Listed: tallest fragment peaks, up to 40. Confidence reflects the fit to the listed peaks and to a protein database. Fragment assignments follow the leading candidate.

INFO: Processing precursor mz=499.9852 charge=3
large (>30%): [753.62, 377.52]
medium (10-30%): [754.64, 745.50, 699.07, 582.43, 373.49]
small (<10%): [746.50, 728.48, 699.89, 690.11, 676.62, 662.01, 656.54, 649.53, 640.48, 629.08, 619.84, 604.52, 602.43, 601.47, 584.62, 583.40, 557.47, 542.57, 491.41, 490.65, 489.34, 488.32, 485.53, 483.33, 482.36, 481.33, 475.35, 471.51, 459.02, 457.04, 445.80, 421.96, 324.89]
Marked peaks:
557.47	y5
656.54	y6 +V
753.62	y7 +P
377.52	y7 2+
629.08	y12 2+
582.43	b6
745.50	b7 +Y
373.49	b7 2+
583.40	b6 13C
746.50	b7 13C
754.64	y7 13C
Candidates, best first:
* LQVAGLYPVAILIK - 0.90
PTMs: none
Calculated monoisotopic mass: 1496.9330 Da
Mass error: +0.5 ppm
Share of listed intensity explained: 65%
Bonds covered: 5 of 13
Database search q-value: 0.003
Stretches of unproven order: L1-Q2, V3-L6, A10-K14

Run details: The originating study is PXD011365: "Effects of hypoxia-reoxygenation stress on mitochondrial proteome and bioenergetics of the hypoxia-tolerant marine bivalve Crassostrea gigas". Taxonomy: Magallana gigas. Conditions of this sample: material: gill mitochondria; extract: phosphoprotein-enriched mitochondrial proteins. Digestion was done with trypsin. Low-resolution MS/MS; allow 0.5 m/z on fragment masses.